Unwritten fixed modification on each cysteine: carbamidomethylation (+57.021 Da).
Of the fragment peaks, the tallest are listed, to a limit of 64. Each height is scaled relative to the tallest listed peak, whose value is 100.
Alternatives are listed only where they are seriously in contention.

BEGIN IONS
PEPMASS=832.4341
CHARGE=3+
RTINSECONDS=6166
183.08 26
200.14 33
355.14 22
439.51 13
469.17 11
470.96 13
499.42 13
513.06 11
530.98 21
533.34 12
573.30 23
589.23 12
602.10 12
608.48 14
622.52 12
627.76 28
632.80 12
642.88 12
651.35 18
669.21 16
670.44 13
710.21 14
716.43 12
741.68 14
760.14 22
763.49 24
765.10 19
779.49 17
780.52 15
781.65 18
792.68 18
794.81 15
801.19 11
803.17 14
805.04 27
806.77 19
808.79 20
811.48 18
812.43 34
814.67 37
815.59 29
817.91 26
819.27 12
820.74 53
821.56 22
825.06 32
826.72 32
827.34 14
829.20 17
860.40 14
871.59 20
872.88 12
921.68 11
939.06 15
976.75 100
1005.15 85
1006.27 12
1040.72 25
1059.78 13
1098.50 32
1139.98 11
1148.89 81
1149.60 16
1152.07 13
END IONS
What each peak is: 779.49 -> y16++, 814.67 -> y17++, 871.59 -> y18++, 976.75 -> y20++, 1005.15 -> y21++, 1040.72 -> y22++, 1098.50 -> y23++, 1148.89 -> y24++, 200.14 -> b2, 183.08 -> b2-NH3, 469.17 -> b5-H2O, 826.72 -> p-H2O+++
Rank 1: AQTDAGPILAGLAAAIGAAETDADRR - 90%
Bonds covered: 8 of 25
Observed mass: 2494.280 Da

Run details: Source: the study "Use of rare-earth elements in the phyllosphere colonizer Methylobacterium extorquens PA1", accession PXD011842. Species sampled: Methylorubrum extorquens PA1. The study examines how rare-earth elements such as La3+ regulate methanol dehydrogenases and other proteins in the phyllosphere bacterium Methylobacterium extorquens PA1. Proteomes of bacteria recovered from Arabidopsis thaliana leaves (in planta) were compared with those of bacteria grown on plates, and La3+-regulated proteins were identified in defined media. Experimental condition: strain: PA1; material: bacterial cells; setting: in planta (Arabidopsis thaliana phyllosphere). The protein sample was treated with trypsin for digestion. The spectra come from Orbitrap Fusion, and fragmentation was by HCD. The fragment scans are low resolution (about ±0.5 m/z).